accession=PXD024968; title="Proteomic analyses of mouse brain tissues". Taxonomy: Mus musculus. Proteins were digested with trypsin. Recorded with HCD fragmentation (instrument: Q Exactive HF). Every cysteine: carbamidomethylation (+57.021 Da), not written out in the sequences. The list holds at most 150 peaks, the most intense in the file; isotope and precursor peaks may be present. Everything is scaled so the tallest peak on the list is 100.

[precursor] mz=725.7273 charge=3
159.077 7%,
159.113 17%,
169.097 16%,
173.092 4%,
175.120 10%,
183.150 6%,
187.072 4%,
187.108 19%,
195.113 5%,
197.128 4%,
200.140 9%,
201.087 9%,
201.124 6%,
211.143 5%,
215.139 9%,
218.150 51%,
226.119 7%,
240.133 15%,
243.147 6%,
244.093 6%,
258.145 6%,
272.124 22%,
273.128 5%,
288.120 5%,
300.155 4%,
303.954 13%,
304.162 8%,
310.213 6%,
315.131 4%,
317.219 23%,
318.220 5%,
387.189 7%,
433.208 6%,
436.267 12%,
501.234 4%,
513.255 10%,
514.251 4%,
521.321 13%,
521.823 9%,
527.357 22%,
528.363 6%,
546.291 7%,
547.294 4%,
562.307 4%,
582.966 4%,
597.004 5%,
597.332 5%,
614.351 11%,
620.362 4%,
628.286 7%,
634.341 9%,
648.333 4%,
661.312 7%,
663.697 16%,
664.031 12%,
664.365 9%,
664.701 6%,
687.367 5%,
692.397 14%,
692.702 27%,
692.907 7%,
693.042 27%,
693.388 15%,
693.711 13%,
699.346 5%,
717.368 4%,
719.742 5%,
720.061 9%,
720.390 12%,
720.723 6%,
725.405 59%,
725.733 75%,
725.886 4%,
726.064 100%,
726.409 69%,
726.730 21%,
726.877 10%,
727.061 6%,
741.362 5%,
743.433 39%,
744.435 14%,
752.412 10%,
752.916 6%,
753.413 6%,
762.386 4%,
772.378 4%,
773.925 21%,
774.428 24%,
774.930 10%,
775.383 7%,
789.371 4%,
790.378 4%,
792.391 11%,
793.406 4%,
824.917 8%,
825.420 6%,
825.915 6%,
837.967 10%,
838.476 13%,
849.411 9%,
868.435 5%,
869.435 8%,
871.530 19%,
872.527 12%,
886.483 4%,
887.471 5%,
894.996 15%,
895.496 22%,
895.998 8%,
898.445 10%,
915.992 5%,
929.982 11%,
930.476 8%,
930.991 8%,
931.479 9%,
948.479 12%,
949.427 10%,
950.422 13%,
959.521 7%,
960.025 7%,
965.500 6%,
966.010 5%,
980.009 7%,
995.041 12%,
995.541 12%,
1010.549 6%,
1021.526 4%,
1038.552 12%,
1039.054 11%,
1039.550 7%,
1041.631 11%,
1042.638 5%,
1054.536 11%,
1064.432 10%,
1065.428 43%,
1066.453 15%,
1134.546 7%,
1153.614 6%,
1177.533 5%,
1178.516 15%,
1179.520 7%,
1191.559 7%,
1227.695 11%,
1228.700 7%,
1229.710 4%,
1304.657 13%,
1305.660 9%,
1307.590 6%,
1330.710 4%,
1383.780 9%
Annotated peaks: y(2)+ 218.150 | y(3)+ 317.219 | y(3)++ 159.113 | y(5)+ 527.357 | y(7)+ 743.433 | y(8)+ 871.530 | y(8)++ 436.267 | y(10)+ 1041.631 | y(10)++ 521.321 | y(12)+ 1227.695 | y(12)++ 614.351 | y(14)+ 1383.780 | y(14)++ 692.397 | y(15)++ 773.925 | y(16)++ 837.967 | y(17)++ 894.996 | y(18)++ 959.521 | y(19)++ 995.041 | y(19)+++ 663.697 | y(20)++ 1038.552 | y(20)+++ 692.702 | b(2)+ 187.108 | b(3)+ 258.145 | b(4)+ 387.189 | b(5)+ 501.234 | b(7)+ 792.391 | b(8)+ 849.411 | b(9)+ 948.479 | b(11)+ 1134.546 | b(12)+ 1191.559 | b(13)+ 1304.657 | b(16)++ 824.917 | b(18)++ 929.982 | y(2)-H2O+ 200.140 | y(2)-NH3+ 201.124 | y(17)-NH3++ 886.483 | b(2)-H2O+ 169.097 | b(3)-H2O+ 240.133 | internal SA 159.077 | internal AE-CO 173.092 | internal PI-CO 183.150 | internal GE 187.072 | internal AE 201.087 | internal PI 211.143 | internal NK 243.147 | internal EN 244.093 | internal SAE 288.120 | internal EGL 300.155 | internal PIV 310.213 | internal AEN 315.131 | y(3)+ isotope 318.220 | y(10)++ isotope 521.823 | y(5)+ isotope 528.363 | y(19)+++ isotope 664.031 | y(19)+++ 2nd isotope 664.365 | y(19)+++ 3rd isotope 664.701 | y(20)+++ isotope 693.042 | y(7)+ isotope 744.435 | y(15)++ isotope 774.428 | y(15)++ 2nd isotope 774.930 | b(16)++ isotope 825.420 | b(16)++ 2nd isotope 825.915 | y(16)++ isotope 838.476 | y(8)+ isotope 872.527 | y(17)++ isotope 895.496 | y(17)++ 2nd isotope 895.998 | b(18)++ isotope 930.476 | y(18)++ isotope 960.025 | y(19)++ isotope 995.541 | y(20)++ isotope 1039.054 | y(20)++ 2nd isotope 1039.550 | y(10)+ isotope 1042.638 | y(12)+ isotope 1228.700 | y(12)+ 2nd isotope 1229.710 | b(13)+ isotope 1305.660
Candidate: VSAENKYGVGEGLKSEPIVAK (confidence 0.99)
PTMs: none
Share of listed intensity explained: 50%
Bond coverage: 16 of 20
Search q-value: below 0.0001